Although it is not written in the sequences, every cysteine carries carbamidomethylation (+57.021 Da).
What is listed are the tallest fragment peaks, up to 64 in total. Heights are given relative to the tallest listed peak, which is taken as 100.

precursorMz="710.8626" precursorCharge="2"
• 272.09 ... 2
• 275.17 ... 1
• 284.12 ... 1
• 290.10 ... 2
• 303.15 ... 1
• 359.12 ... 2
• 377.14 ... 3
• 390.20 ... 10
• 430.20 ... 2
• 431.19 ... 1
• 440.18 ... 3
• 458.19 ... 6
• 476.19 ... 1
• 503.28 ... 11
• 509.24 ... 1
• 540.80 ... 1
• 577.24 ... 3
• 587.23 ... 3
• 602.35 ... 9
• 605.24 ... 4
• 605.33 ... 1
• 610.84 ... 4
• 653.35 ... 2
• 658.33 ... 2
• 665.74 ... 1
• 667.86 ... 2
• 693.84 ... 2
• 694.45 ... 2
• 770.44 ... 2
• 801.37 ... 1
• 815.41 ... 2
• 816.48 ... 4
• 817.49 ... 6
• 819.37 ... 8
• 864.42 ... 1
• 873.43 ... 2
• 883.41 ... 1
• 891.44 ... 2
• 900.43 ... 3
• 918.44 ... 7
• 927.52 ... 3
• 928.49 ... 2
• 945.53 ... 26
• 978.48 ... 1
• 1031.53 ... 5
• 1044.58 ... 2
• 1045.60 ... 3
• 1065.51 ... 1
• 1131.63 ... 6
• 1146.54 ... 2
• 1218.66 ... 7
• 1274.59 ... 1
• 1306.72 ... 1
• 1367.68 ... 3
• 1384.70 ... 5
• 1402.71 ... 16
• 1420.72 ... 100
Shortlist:
  DSSSVEK[hydroxyisobutyryl]VLDQK (confidence 90%)
Modified residues: hydroxyisobutyrylation on K7
Elemental formula: C59H101N15O25
Theoretical neutral mass: 1419.7093 Da
Mass error: +0.9 ppm
Share of listed intensity explained: 76%
Cleavages seen: 11 of 11
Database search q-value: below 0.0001
Source protein: Heterogeneous nuclear ribonucleoprotein A/B (Hnrnpab, Q99020)
Measured neutral mass: 1419.711 Da
Residues the ladder does not order: none
Annotation:
- y2, 275.17
- y3, 390.20
- y4, 503.28
- y5, 602.35
- y6, 816.48
- y7, 945.53
- y8, 1044.58
- y9, 1131.63
- y10, 1218.66
- y11²⁺, 653.35
- b3, 290.10
- b5, 476.19
- b6, 605.24
- b7, 819.37
- b8, 918.44
- b9, 1031.53
- b10, 1146.54
- b11, 1274.59
- y7-H2O, 927.52
- y7-NH3, 928.49
- b3-H2O, 272.09
- b4-H2O, 359.12
- b5-H2O, 458.19
- b6-H2O, 587.23
- b7-H2O, 801.37
- b8-H2O, 900.43
- a6, 577.24
- precursor, 1420.72

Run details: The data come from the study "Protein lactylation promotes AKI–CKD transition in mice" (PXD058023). The sample comes from Mus musculus. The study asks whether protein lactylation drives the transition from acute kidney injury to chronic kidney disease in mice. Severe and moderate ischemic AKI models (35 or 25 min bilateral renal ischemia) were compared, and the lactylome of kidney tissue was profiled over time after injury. Cleavage enzyme: trypsin. Acquisition was done on timsTOF Pro. Charge deconvolution was applied to those fragments whose charge was readable.